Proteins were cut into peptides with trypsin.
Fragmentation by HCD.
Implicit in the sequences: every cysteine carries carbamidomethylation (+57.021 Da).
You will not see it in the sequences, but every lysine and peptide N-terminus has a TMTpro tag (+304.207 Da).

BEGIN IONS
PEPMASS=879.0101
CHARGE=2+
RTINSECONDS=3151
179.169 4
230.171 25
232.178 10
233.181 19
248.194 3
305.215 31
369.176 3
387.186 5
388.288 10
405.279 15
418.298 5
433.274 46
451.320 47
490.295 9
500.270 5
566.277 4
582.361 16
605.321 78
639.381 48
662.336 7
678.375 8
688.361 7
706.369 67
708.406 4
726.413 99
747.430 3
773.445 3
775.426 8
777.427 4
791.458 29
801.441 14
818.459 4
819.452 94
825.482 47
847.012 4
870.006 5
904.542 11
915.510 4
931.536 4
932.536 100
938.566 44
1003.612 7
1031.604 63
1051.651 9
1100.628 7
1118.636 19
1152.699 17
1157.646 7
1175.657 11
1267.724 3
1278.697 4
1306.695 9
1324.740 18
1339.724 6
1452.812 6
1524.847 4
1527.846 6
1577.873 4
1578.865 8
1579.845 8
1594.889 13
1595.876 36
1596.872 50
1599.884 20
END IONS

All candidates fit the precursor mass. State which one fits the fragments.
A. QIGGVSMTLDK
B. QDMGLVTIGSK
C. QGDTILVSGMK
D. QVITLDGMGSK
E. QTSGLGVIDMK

C. Per candidate, the matched b and y ions number 4 for A, 4 for B, 20 for C, 6 for D and 8 for E.

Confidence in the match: almost certain, 99%
Annotation:
305.215: whole tag
387.186: int. GDTI
405.279: a1
433.274: b1
451.320: y1
490.295: b2
582.361: y2
605.321: b3
639.381: y3
678.375: a4
688.361: b4-18
706.369: b4
708.406: y4-18
726.413: y4
791.458: a5
801.441: b5-18
819.452: b5
825.482: y5
870.006: parent-18^2
904.542: a6
915.510: b6-17
932.536: b6
938.566: y6
1003.612: a7
1031.604: b7
1051.651: y7
1100.628: b8-18
1118.636: b8
1152.699: y8
1157.646: b9-18
1175.657: b9
1267.724: y9
1278.697: a10
1306.695: b10
1324.740: y10